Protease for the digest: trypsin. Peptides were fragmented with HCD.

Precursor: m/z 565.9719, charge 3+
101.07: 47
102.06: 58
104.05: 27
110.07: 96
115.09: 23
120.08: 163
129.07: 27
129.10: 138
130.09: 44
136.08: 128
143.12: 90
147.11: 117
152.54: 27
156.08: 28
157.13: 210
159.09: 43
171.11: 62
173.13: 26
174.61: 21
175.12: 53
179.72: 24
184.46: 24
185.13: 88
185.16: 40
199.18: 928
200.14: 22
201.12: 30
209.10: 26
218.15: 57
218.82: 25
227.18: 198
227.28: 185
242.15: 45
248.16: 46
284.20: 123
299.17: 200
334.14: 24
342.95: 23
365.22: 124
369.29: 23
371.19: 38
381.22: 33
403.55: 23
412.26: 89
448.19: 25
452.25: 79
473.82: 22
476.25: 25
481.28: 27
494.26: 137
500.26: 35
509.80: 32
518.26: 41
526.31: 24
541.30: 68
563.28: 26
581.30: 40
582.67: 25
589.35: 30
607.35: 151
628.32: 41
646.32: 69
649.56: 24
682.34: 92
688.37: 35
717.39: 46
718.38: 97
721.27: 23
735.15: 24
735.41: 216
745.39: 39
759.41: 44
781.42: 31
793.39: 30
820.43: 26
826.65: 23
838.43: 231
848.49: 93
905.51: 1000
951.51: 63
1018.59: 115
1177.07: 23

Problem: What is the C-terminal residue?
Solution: Lysine, written K.

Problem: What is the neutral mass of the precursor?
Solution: It comes to 1694.894 Da, via (m/z − 1.00728) × 3.

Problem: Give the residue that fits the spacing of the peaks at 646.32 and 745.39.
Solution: For a gap of 99.07, the match is valine (V), with residue mass 99.07.

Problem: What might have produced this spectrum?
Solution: ALLNSM(ox)VIGVTEGFTK (prob. 98%)

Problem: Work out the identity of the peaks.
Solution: 838.43 = y(8); 157.13 = a(2); 120.08 = F immonium; 129.10 = y(1)-H2O; 147.11 = y(1); 682.34 = y(6); 412.26 = b(4); 185.13 = b(2); 452.25 = y(4); 646.32 = b(6); 951.51 = y(9); 102.06 = E immonium; 717.39 = a(7); 248.16 = y(2); 130.09 = y(1)-NH3; 628.32 = b(6)-H2O; 581.30 = y(5); 745.39 = b(7); 781.42 = y(7); 104.05 = M immonium; 481.28 = b(5)-H2O; 563.28 = y(5)-H2O; 820.43 = y(8)-H2O; 448.19 = int(NSM(ox)V); 334.14 = int(SM(ox)V)

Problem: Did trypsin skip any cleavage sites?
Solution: Count: 0.